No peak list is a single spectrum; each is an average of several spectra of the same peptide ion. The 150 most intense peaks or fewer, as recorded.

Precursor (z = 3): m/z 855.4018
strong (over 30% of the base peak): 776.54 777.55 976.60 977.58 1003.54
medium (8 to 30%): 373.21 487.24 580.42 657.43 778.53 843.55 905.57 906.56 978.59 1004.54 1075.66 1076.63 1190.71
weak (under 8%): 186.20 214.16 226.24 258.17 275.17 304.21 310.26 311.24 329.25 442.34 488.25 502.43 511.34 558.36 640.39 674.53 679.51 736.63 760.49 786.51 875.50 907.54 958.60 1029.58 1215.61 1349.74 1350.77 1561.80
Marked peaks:
226.24: b2
304.21: y2
329.25: b7++
502.43: b9++
580.42: y4
640.39: b7-NH3
657.43: b7
736.63: b13-H2O++
776.54: y6
777.55: y6 13C
843.55: b8
905.57: y7
906.56: y7 13C
958.60: y8-H2O
976.60: y8
977.58: y8 13C
1003.54: b9
1004.54: b9 13C
1075.66: y9
1076.63: y9 13C
1215.61: b11
1349.74: y11
1561.80: y13
Sequences that fit:
1. KPGSSLSWC(+57.02)PDC(+57.02)NVAEPVIYER - 0.99
Theoretical neutral mass: 2563.1835 Da
Backbone bonds with an ion: 11 of 21
Order not fixed by the main ion series: K1-P2, G3-S7, P10-D11, C12-N13, P17-V18, I19-Y20, E21-R22

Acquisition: The biological source of the sample is Zea mays. The experiment used HCD for fragmentation. The fragment scans are low resolution (about ±0.5 m/z).